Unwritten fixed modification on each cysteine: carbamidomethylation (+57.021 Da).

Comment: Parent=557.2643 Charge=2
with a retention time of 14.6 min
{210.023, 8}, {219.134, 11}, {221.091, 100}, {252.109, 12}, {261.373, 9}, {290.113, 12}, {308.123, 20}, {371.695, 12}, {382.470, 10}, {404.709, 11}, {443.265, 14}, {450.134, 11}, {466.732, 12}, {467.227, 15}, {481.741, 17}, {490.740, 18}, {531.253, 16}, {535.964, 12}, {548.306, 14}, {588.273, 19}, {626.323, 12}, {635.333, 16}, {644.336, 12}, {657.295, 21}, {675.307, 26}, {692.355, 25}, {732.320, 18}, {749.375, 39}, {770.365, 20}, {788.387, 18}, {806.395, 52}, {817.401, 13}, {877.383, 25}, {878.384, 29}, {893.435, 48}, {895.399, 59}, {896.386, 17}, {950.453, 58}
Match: YGSGGGSKGGSIS
P(correct): 0.99
Other contenders: none in contention
Formula: C45H72N14O19
Theoretical neutral mass: 1112.5098 Da
Precursor mass error: +3.8 ppm
Share of listed intensity explained: 58%
Cleavages seen: 8 of 12
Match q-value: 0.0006
From protein: Keratin, type II cytoskeletal 2 epidermal (KRT2, P35908)
Protein positions: 573-585
Species: Homo sapiens
Peptide ends: one end was not made by the enzyme
Assigned peaks:
m/z 219.134: y2
m/z 221.091: b2
m/z 290.113: b3-H2O
m/z 308.123: b3
m/z 548.306: y6
m/z 635.333: y7
m/z 692.355: y8
m/z 749.375: y9
m/z 788.387: y10-H2O
m/z 806.395: y10
m/z 877.383: b11-H2O
m/z 893.435: y11
m/z 895.399: b11
m/z 950.453: y12

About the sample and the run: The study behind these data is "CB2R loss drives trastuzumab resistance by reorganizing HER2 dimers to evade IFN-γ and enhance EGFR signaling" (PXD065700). The sample comes from Homo sapiens. Experimental condition: strain: HEK293T; material: cells; genotype: wild type. The protein sample was treated with trypsin for digestion. Instrument = Q Exactive; fragmentation = HCD.